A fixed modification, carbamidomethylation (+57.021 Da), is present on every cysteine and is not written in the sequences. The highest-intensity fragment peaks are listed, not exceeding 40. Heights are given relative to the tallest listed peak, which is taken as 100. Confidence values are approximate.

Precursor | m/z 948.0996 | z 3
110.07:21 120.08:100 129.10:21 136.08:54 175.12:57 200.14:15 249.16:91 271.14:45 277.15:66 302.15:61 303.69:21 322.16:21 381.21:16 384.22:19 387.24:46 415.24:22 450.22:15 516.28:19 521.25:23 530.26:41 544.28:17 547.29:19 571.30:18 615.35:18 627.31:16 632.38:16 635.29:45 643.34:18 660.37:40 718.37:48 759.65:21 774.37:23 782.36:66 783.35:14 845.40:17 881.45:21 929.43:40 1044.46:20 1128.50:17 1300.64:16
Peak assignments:
175.12	y1
322.16	y2
450.22	y3
521.25	y4
635.29	y5
782.36	y6
929.43	y7
1044.46	y8
277.15	b2
547.29	b5
660.37	b6
571.30	y5-CH4SO
415.24	b4-H2O
530.26	b5-NH3
643.34	b6-NH3
249.16	a2
632.38	a6
271.14	int. VGN
302.15	int. PFG
384.22	int. VGNI
516.28	int. PFGIT
120.08	imm. F
136.08	imm. Y
Candidates: {"LYVGNIPFGITEESMM(ox)DFFNAQM(ox)R": "low, 45%", "LYVGNIPFGITEESM(ox)MDFFNAQM(ox)R": "low, 45%"}

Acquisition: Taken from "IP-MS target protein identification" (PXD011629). The protein sample was treated with trypsin for digestion. For these spectra the fragmentation method was HCD.